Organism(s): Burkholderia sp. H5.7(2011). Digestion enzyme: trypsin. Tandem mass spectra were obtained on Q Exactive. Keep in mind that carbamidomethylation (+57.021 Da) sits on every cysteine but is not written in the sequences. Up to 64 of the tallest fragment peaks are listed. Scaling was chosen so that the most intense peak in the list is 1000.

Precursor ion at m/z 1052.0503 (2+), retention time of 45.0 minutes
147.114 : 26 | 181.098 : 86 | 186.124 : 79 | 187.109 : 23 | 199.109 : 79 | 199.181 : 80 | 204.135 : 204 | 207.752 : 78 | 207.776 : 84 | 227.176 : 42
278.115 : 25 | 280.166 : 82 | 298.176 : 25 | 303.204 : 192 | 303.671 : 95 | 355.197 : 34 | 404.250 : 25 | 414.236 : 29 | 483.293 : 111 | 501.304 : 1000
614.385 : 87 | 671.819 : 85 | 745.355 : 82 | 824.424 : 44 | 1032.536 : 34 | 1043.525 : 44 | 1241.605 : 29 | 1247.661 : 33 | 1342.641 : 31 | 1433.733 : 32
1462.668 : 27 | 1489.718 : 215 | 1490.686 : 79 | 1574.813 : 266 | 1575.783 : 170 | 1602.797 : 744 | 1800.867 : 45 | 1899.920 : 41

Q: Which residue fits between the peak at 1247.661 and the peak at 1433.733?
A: The residue mass of tryptophan (W) is 186.079, which matches the gap of 186.072.

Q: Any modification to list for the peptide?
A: Modifications to report: none.

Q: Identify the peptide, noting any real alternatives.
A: LINDDVWNRDTFIPTVGK (firm, 99%)

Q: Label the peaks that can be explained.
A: [(147.114, "y1"), (181.098, "int(PT-18)"), (186.124, "y2-18"), (187.109, "y2-17"), (199.109, "int(PT)"), (199.181, "a2"), (204.135, "y2"), (227.176, "b2"), (280.166, "int(PTV-18)"), (298.176, "int(PTV)"), (303.204, "y3"), (355.197, "int(PTVG)"), (404.250, "y4"), (483.293, "y5-18"), (501.304, "y5"), (614.385, "y6"), (671.819, "b11^2+"), (745.355, "b12^2+"), (824.424, "y14^2+"), (1043.525, "parent-17^2+"), (1241.605, "b10"), (1247.661, "y11"), (1342.641, "b11"), (1433.733, "y12"), (1489.718, "b12"), (1602.797, "b13"), (1800.867, "b15")]

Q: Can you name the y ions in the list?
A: y1, y2, y3, y4, y5, y6, y11, y12 and y14.

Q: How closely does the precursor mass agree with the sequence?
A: The mass error is +3.0 ppm, as the calculated m/z is 1052.0471.